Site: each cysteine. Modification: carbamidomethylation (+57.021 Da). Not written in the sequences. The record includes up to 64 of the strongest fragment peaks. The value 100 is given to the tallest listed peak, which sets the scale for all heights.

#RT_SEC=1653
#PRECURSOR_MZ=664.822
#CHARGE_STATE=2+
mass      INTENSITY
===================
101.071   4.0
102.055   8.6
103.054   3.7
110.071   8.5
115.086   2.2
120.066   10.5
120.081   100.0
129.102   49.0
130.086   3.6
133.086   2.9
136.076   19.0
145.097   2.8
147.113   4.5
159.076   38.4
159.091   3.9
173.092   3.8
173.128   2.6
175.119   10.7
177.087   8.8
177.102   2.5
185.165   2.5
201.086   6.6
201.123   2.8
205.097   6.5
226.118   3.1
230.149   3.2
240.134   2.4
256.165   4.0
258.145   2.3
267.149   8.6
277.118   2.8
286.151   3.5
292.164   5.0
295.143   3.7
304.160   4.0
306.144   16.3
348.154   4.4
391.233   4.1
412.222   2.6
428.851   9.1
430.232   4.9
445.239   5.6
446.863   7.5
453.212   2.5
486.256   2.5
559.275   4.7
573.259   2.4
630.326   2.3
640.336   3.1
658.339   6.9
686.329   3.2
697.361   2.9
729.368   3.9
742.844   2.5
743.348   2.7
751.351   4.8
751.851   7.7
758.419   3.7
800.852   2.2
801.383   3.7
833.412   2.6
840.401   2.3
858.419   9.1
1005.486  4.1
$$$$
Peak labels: 102.06 -> y1-H2O | 120.07 -> y1 | 120.08 -> immonium F | 145.10 -> a2 | 159.08 -> y2-H2O | 173.09 -> b2 | 177.09 -> y2 | 177.10 -> FG-CO internal | 201.09 -> AE internal | 205.10 -> FG internal | 230.15 -> TK internal | 240.13 -> KE-H2O internal | 258.15 -> KE internal | 267.15 -> FF-CO internal | 277.12 -> EF internal | 295.14 -> FF internal | 306.14 -> y3-H2O | 348.15 -> AEF internal | 412.22 -> b4-H2O | 430.23 -> b4 | 453.21 -> y4-H2O | 486.26 -> KEEV internal | 559.28 -> b5 | 658.34 -> b6 | 840.40 -> b8-H2O | 858.42 -> b8 | 1005.49 -> b9
Suggested sequence: ATKEEVAEFFGT
Certainty: 99%
Could also be: none close
Formula: C60H89N13O21 | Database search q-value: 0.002 | Specificity: one end was not made by the enzyme

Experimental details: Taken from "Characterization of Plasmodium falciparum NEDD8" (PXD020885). The biological material was derived from Saccharomyces cerevisiae. Experimental condition: strain: BY4741; material: anti-HA immunoprecipitate of cell lysate; genotype: rub1 deletion expressing HA-tagged yeast Rub1; treatment: anti-HA immunoprecipitation; medium: YPD; extract: in-gel tryptic digest. Protease for the digest: trypsin. These are HCD spectra acquired on Q Exactive HF.